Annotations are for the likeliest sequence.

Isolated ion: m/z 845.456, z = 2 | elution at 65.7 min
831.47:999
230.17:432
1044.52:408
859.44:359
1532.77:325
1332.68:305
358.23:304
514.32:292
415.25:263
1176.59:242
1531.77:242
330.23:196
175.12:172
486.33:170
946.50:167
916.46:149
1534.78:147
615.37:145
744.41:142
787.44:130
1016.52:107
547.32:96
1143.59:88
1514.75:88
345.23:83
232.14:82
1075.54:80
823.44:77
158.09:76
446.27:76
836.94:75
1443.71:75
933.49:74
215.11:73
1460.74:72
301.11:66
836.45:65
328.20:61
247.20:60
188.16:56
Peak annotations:
- y1, 175.12
- y2, 232.14
- y3, 345.23
- y4, 446.27
- y5, 547.32
- y8, 831.47
- y9, 946.50
- y10, 1075.54
- y11, 1176.59
- y13, 1332.68
- b1, 358.23
- b2, 415.25
- b3, 514.32
- b4, 615.37
- b5, 744.41
- b6, 859.44
- b7, 916.46
- b8, 1044.52
- b9, 1143.59
- y1-NH3, 158.09
- y2-NH3, 215.11
- y3-NH3, 328.20
- a1, 330.23
- a3, 486.33
- a8, 1016.52
- precursor-H2O²⁺, 836.45
- precursor-NH3²⁺, 836.94
- internal-DGQ, 301.11
- intact tag, 230.17
Candidate: [TMT6plex]-QGVTEDGQVTTLGR
Confidence: firm
Chemical formula: C67[13C]4H121N20[15N]O26
Calculated mass: 1688.8896 Da
Share of listed intensity explained: 81%
Cleavages seen: 13 of 13
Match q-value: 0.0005
Peptide ends: one end was not made by the enzyme
Order taken from the database: none

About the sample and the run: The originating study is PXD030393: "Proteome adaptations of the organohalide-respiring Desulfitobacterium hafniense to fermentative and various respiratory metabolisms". Sample: Desulfitobacterium hafniense DCB-2. Sample details: strain: DCB-2; material: cells; extract: OFF-Gel peptide fraction; fraction: 01. Protein cleavage by trypsin. The measurements used Orbitrap Fusion Lumos as the mass spectrometer and HCD for fragmentation.